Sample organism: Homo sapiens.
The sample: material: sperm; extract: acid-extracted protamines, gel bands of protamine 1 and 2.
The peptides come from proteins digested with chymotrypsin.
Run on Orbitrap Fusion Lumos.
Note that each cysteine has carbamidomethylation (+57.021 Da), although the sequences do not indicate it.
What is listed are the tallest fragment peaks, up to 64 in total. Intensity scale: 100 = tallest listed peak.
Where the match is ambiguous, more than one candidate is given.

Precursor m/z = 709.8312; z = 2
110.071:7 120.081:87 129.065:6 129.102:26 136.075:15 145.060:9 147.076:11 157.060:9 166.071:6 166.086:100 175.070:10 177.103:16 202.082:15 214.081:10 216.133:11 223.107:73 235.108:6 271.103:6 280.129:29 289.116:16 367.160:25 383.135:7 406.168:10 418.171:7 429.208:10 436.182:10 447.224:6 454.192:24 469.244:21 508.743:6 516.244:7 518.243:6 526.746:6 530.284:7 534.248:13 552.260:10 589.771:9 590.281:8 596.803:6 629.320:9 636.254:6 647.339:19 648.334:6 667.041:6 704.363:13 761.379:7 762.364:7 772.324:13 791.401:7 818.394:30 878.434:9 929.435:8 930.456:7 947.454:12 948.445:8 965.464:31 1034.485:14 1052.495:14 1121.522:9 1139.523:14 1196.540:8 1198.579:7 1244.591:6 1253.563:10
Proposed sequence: SSSKGSLGGGFSSGGF, probability 0.99
Mods: none | Chemical formula: C60H91N17O23 | Error: +0.3 ppm | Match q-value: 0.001 | Species: Homo sapiens | Termini: one end was not made by the enzyme | Residues whose order the peaks leave open: S3-G5
Assignments: 120.081 immonium F; 145.060 int(GS); 147.076 a2; 157.060 b2-H2O; 166.086 y1; 175.070 b2; 202.082 int(SGG); 216.133 int(SK); 223.107 y2; 235.108 int(FS); 280.129 y3; 289.116 int(SSGG); 367.160 y4; 429.208 b5-H2O; 436.182 y5-H2O; 447.224 b5; 454.192 y5; 516.244 b6-H2O; 518.243 b12-NH3++; 526.746 b12++; 534.248 b6; 589.771 b14-H2O++; 629.320 b7-H2O; 647.339 b7; 704.363 b8; 761.379 b9; 772.324 y9; 818.394 b10; 947.454 b11-H2O; 948.445 b11-NH3; 965.464 b11; 1034.485 b12-H2O; 1052.495 b12; 1121.522 b13-H2O; 1139.523 b13; 1196.540 b14; 1244.591 y14; 1253.563 b15